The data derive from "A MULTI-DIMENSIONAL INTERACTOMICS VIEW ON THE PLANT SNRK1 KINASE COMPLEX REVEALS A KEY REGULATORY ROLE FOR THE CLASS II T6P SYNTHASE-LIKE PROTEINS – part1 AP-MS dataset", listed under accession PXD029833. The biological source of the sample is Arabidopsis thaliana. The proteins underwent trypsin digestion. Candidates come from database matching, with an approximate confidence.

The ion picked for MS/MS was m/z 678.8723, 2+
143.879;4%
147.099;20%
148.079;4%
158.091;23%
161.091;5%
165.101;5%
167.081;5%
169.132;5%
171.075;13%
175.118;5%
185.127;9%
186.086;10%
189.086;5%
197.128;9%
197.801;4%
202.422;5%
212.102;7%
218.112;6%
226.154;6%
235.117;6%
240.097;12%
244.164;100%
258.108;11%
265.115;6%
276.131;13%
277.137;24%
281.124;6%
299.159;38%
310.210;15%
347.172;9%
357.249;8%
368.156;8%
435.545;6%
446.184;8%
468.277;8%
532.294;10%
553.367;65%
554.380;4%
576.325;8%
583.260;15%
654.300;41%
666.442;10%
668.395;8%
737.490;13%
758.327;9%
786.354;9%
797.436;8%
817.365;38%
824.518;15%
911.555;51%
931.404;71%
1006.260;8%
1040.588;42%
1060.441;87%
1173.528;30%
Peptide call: STQESSALPVIPK (prob. 0.99)
Chemical formula: C59H101N15O21 | Calculated mass: 1355.7296 Da | Precursor mass error: +0.3 ppm | Share of listed intensity explained: 38% | Backbone bonds with an ion: 9 of 12 | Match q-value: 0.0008
Peaks accounted for: y2 244.164 | y5 553.367 | y9 911.555 | y10 1040.588 | y8 824.518 | internal LPV 310.210 | y7 737.490 | b2-H2O 171.075 | y6 666.442 | b8-H2O 786.354 | b4 446.184 | y11-NH3(2+) 576.325 | y3 357.249 | y2-H2O 226.154 | b2 189.086 | a2 161.091
Likely interfering peptide: NALENYAYNMR (2+), giving y1 175.118 | b2 186.086 | y4 583.260 | y5 654.300 | y6 817.365 | y7 931.404 | y8 1060.441 | y9 1173.528